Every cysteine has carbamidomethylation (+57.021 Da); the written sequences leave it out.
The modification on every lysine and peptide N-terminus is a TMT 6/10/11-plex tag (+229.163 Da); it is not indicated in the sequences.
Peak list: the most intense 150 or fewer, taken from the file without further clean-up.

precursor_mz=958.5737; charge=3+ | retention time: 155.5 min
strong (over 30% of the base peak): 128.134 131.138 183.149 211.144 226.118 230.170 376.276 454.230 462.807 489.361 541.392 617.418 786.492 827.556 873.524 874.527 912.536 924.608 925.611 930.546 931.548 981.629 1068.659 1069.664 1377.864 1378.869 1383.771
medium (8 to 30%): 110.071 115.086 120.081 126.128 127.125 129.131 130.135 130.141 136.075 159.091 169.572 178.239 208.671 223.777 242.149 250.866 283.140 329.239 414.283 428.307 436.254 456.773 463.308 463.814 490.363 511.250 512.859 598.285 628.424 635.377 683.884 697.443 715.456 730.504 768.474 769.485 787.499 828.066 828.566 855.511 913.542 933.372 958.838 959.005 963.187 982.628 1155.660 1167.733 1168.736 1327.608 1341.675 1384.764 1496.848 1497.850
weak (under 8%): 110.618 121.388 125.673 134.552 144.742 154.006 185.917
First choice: VVLSSASGPQLDLPLVSGPPLQLK, 99%
Elemental formula: C126[13C]8H227N29[15N]2O37 | Mass error: -1.8 ppm | Share of listed intensity explained: 85% | Bond coverage: 20 of 23 | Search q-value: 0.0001 | Precursor neutral mass: 2872.699 Da
Matched peaks: tag reporter 126.13; tag reporter 127.13; tag reporter 128.13; tag reporter 129.13; tag reporter 130.14; tag reporter 130.14; tag reporter 131.14; internal LP-CO 183.15; internal LP 211.14; internal PQ 226.12; whole tag 230.17; internal QL 242.15; internal GPQ 283.14; b1 329.24; y1 376.28; y5(2+) 414.28; b2 428.31; internal PPLQ 436.25; internal PQLD 454.23; y6(2+) 462.81; y6(2+) isotope 463.31; y6(2+) 2nd isotope 463.81; y2 489.36; y2 isotope 490.36; b3 541.39; y3 617.42; b4 628.42; b5-H2O 697.44; b5 715.46; y4 730.50; b6-H2O 768.47; b6-H2O isotope 769.49; b6 786.49; b6 isotope 787.50; y5 827.56; y5 isotope 828.57; b7-H2O 855.51; b7 873.52; b7 isotope 874.53; b8-H2O 912.54; b8-H2O isotope 913.54; y6 924.61; y6 isotope 925.61; b8 930.55; b8 isotope 931.55; y7 981.63; y7 isotope 982.63; y8 1068.66; y8 isotope 1069.66; b10 1155.66; y9 1167.73; y9 isotope 1168.74; y11 1377.86; y11 isotope 1378.87; b12 1383.77; b12 isotope 1384.76; b13 1496.85

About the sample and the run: Taxonomy: Felis catus. Sample conditions: material: kidney medulla. The proteins had been digested by trypsin. The mass spectrometer used for acquisition was Orbitrap Fusion Lumos.